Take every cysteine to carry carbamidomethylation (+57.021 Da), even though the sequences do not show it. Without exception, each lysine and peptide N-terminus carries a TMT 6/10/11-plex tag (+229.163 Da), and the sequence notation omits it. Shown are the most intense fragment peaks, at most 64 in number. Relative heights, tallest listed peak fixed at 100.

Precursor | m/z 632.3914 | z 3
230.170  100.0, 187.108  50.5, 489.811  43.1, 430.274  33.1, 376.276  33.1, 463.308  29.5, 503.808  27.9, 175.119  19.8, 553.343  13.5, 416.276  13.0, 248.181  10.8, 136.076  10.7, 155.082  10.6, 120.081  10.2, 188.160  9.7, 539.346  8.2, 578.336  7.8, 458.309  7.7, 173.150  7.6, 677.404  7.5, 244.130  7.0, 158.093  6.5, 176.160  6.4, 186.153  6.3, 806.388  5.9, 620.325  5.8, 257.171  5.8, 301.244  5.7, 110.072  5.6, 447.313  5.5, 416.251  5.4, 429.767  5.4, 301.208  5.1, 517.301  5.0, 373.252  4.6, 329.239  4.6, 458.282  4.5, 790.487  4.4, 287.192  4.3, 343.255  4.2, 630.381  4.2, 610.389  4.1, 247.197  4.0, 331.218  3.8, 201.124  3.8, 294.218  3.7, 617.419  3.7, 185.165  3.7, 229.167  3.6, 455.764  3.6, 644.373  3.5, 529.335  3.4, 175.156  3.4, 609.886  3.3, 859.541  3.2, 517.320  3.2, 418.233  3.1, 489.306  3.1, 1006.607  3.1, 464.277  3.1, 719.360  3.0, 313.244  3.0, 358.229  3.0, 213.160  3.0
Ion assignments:
| m/z | ion |
|---|---|
| 376.276 | y1+ +K |
| 463.308 | y2+ +S |
| 578.336 | y3+ +D |
| 677.404 | y4+ +V |
| 790.487 | y5+ +I |
| 294.218 | b1++ +K |
| 373.252 | b3++ +AS |
| 859.541 | b4+ +N |
| 430.274 | b4++ |
| 1006.607 | b5+ +F |
| 503.808 | b5++ |
| 553.343 | b6++ +V |
| 609.886 | b7++ +I |
| 120.081 | immonium F |
| 230.170 | whole tag |
| 610.389 | b7++ 13C |
ID: KASNFVIVDSK
Confidence: 0.99
Other contenders: none in contention
PTMs: only the fixed ones
Cleavages seen: 9 of 10
Protein: V-type proton ATPase subunit F (EHUX00137_LOCUS35796, A0A7S3WVM9)
Species: Emiliania huxleyi
Precursor neutral mass: 1894.152 Da

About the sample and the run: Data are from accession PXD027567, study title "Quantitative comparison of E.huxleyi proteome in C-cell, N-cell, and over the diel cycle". Taxonomy: Emiliania huxleyi. The protease used was trypsin. Instrument used: Q Exactive HF. Fragmentation used: HCD.